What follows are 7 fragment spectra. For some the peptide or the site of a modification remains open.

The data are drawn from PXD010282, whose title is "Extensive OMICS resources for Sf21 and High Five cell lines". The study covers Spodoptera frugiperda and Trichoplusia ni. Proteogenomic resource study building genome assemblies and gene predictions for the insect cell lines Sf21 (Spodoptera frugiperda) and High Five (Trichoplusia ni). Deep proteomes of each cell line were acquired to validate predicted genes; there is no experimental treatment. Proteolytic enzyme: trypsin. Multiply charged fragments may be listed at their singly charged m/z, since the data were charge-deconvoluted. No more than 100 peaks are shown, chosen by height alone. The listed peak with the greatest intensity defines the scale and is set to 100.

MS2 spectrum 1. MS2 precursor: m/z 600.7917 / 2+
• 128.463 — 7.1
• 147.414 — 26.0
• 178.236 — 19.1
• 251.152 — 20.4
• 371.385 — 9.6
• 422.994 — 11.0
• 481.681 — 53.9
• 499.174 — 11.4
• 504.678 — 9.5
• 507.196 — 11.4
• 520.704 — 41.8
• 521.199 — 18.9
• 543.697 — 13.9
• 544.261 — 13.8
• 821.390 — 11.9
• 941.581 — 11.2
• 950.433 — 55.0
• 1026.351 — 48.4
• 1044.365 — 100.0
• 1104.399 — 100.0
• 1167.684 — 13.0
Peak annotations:
821.390  y7
950.433  y8 +E
251.152  b2 +LH
Proposed peptides:
- LHESYANPNR	about even, 60%

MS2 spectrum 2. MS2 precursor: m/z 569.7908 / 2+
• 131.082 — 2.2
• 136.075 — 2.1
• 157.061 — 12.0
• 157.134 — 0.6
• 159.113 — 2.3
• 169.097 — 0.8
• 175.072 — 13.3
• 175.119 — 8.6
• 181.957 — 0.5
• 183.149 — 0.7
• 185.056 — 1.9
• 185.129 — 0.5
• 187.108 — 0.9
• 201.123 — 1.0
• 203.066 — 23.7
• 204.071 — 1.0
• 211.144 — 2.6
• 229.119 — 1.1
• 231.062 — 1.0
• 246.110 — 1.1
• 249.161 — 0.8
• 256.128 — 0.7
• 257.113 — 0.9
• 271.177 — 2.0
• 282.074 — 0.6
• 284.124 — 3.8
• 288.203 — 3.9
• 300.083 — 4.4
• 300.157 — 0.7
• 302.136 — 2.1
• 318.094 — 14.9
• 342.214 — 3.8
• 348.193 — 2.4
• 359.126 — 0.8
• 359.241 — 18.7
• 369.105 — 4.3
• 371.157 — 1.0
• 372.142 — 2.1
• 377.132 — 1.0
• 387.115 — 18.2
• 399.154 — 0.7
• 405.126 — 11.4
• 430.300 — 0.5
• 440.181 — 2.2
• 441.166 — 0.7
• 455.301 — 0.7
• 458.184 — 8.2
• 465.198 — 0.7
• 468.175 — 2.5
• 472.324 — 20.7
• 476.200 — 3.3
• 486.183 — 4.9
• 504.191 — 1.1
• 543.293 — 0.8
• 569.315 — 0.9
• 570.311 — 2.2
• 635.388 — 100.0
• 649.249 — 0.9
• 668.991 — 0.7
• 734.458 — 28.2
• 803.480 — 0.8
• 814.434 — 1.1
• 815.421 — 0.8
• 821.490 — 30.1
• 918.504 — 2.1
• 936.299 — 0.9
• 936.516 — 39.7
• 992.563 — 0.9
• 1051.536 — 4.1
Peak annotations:
175.119  y1 +R
288.203  y2 +L
359.241  y3 +A
472.324  y4 +I
635.388  y5 +Y
734.458  y6 +V
821.490  y7 +S
936.516  y8 +D
1051.536  y9 +D
203.066  b2 +SD
318.094  b3 +D
405.126  b4 +S
504.191  b5 +V
271.177  y2-NH3
342.214  y3-NH3
455.301  y4-NH3
803.480  y7-H2O
918.504  y8-H2O
185.056  b2-H2O
300.083  b3-H2O
387.115  b4-H2O
486.183  b5-H2O
649.249  b6-H2O
175.072  a2
377.132  a4
476.200  a5
157.134  int IA-CO
159.113  int SV-CO
169.097  int SV-H2O
185.129  int IA
187.108  int SV
231.062  int DD
284.124  int DSV-H2O
302.136  int DSV
348.193  int YIA
465.198  int DSVY
136.075  imm Y
204.071  b2 iso1
Proposed peptides:
- SDDSVYIALR	almost certain, 99%

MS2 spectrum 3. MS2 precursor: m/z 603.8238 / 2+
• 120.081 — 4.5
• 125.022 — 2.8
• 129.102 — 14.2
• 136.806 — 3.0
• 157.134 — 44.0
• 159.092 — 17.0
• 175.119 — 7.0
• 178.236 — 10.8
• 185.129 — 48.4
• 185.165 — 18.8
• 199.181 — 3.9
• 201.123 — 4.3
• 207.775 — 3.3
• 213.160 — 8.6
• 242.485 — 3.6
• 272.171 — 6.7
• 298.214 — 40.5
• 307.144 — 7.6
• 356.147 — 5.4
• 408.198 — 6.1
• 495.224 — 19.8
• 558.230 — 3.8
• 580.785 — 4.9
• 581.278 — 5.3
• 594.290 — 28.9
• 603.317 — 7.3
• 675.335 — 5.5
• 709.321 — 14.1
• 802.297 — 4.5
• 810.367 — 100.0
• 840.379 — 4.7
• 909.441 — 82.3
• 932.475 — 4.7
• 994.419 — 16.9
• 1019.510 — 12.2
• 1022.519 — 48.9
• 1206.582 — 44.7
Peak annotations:
307.144  y2 +C(cam)K
408.198  y3 +T
495.224  y4 +S
594.290  y5 +V
709.321  y6 +D
810.367  y7 +T
909.441  y8 +V
1022.519  y9 +L
185.129  b2 +AL
298.214  b3 +L
129.102  y1-H2O
157.134  a2
185.165  int LV-CO
201.123  int VT
213.160  int LV
Proposed peptides:
- ALLVTDVSTC(cam)K	almost certain, 99%

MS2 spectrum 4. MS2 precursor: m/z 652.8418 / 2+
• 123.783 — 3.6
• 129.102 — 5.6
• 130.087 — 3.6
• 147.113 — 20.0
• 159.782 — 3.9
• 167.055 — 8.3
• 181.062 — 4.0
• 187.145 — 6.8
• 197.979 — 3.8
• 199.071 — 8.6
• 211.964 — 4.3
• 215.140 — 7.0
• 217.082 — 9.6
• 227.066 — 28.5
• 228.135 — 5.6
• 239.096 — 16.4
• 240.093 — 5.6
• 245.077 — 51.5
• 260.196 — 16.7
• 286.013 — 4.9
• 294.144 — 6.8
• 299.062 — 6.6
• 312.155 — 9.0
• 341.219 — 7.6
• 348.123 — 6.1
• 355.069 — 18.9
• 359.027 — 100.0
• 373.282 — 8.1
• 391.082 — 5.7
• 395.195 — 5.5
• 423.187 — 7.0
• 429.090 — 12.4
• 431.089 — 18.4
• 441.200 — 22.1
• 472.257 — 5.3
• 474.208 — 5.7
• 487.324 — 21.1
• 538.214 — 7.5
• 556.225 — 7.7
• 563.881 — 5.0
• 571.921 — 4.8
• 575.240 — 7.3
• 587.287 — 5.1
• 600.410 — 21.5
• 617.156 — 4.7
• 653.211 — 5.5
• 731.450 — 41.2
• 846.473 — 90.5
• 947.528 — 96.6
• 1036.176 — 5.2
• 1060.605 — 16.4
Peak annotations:
147.113  y1 +K
260.196  y2 +L
373.282  y3 +L
487.324  y4 +N
600.410  y5 +L
731.450  y6 +M
846.473  y7 +D
947.528  y8 +T
1060.605  y9 +L
245.077  b2 +ED
129.102  y1-H2O
130.087  y1-NH3
227.066  b2-H2O
441.200  b4-H2O
556.225  b5-H2O
217.082  a2
187.145  int LT-CO
215.140  int LT
228.135  int LN
341.219  int LNL
348.123  int TDM
472.257  int MLNL
Proposed peptides:
- EDLTDMLNLLK	almost certain, 99%

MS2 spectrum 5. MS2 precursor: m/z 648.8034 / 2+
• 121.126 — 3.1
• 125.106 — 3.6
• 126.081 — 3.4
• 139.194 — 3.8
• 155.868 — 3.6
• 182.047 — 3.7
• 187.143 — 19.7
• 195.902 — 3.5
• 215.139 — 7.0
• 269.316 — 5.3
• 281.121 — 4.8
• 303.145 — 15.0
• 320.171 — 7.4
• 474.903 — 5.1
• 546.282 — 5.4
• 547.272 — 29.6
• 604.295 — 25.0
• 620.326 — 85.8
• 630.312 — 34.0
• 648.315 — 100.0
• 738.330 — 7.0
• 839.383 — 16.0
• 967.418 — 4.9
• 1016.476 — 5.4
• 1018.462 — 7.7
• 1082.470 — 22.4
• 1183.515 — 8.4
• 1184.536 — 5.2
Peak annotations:
738.330  y6
839.383  y7 +T
1082.470  y9 +DQ
1183.515  y10 +T
215.139  b2 +LT
187.143  a2
Proposed peptides:
- LTDQTM(ox)ESVEK	highly likely, 90%

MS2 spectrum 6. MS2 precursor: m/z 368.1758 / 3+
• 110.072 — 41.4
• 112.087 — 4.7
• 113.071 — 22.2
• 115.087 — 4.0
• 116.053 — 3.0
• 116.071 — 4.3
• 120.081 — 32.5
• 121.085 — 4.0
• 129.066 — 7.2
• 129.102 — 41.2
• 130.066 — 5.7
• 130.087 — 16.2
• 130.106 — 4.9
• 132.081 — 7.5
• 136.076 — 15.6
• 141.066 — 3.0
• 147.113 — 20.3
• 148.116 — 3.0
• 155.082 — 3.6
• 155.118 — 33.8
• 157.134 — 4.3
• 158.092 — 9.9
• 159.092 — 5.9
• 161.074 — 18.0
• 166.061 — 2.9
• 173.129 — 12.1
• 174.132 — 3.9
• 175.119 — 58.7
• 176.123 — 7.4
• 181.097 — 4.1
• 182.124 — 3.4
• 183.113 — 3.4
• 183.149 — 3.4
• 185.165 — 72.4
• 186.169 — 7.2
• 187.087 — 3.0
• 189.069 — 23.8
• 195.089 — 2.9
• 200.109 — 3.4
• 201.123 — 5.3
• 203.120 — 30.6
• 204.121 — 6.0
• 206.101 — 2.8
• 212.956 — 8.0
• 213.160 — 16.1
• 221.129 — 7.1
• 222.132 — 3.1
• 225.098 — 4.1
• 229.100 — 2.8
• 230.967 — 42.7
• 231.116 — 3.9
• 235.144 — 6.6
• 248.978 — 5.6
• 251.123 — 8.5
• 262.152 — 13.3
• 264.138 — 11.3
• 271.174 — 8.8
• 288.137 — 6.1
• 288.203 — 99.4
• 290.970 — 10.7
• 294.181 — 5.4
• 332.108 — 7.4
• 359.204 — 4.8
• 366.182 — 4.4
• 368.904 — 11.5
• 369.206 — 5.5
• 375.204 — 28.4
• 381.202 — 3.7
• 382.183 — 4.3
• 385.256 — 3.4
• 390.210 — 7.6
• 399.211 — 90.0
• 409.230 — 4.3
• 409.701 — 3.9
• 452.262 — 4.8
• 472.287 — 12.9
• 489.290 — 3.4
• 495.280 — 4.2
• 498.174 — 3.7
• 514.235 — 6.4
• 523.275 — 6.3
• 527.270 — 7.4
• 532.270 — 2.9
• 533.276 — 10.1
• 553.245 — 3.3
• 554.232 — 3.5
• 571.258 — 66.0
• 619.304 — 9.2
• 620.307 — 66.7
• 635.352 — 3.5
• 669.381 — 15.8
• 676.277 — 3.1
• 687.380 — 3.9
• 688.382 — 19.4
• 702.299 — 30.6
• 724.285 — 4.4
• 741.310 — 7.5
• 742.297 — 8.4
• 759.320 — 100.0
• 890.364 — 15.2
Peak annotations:
175.119  y1 +R
262.152  y2 +S
399.211  y3 +H
200.109  y3++
514.235  y4 +D
571.258  y5 +G
702.299  y6 +M
759.320  y7 +G
890.364  y8 +M
213.160  b2 +IV
532.270  b5 +MGM
158.092  y1-NH3
381.202  y3-H2O
382.183  y3-NH3
553.245  y5-H2O
554.232  y5-NH3
741.310  y7-H2O
742.297  y7-NH3
185.165  a2
288.137  int VMG
110.072  imm H
112.087  imm R-NH3
176.123  y1 iso1
186.169  a2 iso1
Proposed peptides:
- IVMGMGDHSR	almost certain, 99%

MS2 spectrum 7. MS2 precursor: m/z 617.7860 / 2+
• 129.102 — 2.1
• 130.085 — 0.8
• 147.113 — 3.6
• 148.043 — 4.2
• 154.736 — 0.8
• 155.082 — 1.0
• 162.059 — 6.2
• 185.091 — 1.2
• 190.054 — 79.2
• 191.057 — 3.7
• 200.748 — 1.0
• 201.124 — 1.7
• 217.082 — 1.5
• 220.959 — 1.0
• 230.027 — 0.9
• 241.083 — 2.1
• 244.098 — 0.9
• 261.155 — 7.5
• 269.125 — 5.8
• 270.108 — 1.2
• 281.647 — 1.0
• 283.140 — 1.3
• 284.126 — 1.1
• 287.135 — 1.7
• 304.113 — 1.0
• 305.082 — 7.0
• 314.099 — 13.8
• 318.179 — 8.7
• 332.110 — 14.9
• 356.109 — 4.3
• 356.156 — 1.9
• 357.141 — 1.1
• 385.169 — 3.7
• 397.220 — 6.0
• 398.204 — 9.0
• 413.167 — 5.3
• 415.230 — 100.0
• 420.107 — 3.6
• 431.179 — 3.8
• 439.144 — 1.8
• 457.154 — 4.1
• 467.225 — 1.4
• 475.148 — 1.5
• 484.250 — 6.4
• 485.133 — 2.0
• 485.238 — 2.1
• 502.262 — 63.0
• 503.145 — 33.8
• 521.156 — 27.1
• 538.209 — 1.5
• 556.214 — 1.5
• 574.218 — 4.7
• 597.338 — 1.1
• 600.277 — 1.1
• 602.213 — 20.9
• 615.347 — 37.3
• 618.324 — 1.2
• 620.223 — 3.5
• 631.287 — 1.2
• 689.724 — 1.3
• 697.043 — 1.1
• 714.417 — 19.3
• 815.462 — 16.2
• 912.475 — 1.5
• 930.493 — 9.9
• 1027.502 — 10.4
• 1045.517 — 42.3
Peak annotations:
147.113  y1 +K
261.155  y2 +N
318.179  y3 +G
415.230  y4 +P
502.262  y5 +S
615.347  y6 +I
714.417  y7 +V
815.462  y8 +T
930.493  y9 +D
1045.517  y10 +D
190.054  b1 +(ac)-M(ox)
305.082  b2 +D
420.107  b3 +D
521.156  b4 +T
620.223  b5 +V
129.102  y1-H2O
130.085  y1-NH3
397.220  y4-H2O
398.204  y4-NH3
484.250  y5-H2O
485.238  y5-NH3
597.338  y6-H2O
912.475  y9-H2O
1027.502  y10-H2O
241.083  b2-CH4SO
356.109  b3-CH4SO
457.154  b4-CH4SO
503.145  b4-H2O
602.213  b5-H2O
162.059  a1
155.082  int PG
185.091  int SP
201.124  int TV
217.082  int DT
269.125  int PGN
314.099  int DDT-H2O
332.110  int DDT
356.156  int SPGN
431.179  int DDTV
191.057  b1 iso1
Proposed peptides:
- (ac)-M(ox)DDTVISPGNK	almost certain, 99%